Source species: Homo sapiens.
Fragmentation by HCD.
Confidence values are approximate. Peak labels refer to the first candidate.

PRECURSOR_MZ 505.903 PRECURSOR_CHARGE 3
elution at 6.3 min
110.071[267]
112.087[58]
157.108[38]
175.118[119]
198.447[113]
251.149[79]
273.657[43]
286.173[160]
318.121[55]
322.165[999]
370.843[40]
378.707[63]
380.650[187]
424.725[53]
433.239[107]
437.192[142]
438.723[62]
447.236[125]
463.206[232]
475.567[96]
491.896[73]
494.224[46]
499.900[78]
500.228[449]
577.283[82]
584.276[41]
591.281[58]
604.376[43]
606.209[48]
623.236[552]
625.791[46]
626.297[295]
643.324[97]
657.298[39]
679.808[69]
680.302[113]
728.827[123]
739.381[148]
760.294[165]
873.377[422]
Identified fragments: y1 +R 175.118, y4 +GAC[Carbamidomethyl] 463.206, y5 +C[Carbamidomethyl] 623.236, y6 +H 760.294, y6++ 380.650, y7 +L 873.377, y7++ 437.192, y11++ 680.302, b2++ +RR 157.108, b5 +SQD 643.324, b5++ 322.165, b6++ +L 378.707, b7++ +H 447.236, b10++ +C[Carbamidomethyl]GA 591.281, y2-NH3 318.121, y5-NH3 606.209, b5-NH3 626.297, b6-NH3 739.381, b7-NH3++ 438.723, prec-H2O+++ 499.900, prec-NH3+++ 500.228, int LH 251.149, H immonium 110.071, R-NH3 immonium 112.087
Top candidate: RRSQDLHC[Carbamidomethyl]GAC[Carbamidomethyl]R
Chance of being right: 0.99
Lower-ranked matches: none close
Monoisotopic mass: 1514.6943 Da; Intensity explained: 81%; Bond coverage: 8 of 11; Source protein: Protein canopy homolog 2 (CNPY2, Q9Y2B0); Taxon: Homo sapiens; Observed mass: 1514.687 Da; Residues the ladder does not order: S3-D5, G9-A10